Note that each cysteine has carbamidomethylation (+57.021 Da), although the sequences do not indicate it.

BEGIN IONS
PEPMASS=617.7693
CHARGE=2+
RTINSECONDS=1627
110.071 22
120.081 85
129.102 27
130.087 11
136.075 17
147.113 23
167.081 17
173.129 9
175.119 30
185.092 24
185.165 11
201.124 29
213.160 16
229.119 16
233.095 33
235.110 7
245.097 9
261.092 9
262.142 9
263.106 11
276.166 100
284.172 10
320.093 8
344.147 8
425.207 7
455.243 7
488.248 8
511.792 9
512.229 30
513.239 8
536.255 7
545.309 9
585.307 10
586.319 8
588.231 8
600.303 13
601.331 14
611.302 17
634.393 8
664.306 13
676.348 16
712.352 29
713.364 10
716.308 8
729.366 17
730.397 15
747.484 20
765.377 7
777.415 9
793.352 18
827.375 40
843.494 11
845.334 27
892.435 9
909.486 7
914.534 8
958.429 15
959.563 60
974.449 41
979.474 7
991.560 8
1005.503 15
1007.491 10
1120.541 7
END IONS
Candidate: EMFDTVSYDK
Estimated confidence: 99%
Elemental formula: C54H79N11O20S | Calculated monoisotopic mass: 1233.5224 Da | Matched intensity: 34% | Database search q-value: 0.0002 | Measured neutral mass: 1233.524 Da
Fragment matches: y1 +K = 147.113; y2 +D = 262.142; y3 +Y = 425.207; y4 +S = 512.229; y5 +V = 611.302; y6 +T = 712.352; y7 +D = 827.375; y8 +F = 974.449; b2 +EM = 261.092; y1-H2O = 129.102; y1-NH3 = 130.087; a2 = 233.095; imm(F) = 120.081; imm(Y) = 136.075

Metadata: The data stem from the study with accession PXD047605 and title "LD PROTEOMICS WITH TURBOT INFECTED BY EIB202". Organism(s): Scophthalmus maximus. Sample conditions: material: liver lipid droplets; time: 48 hours post-injection; treatment: PBS injection (control). The proteins underwent trypsin digestion. Acquired on Q Exactive HF with HCD.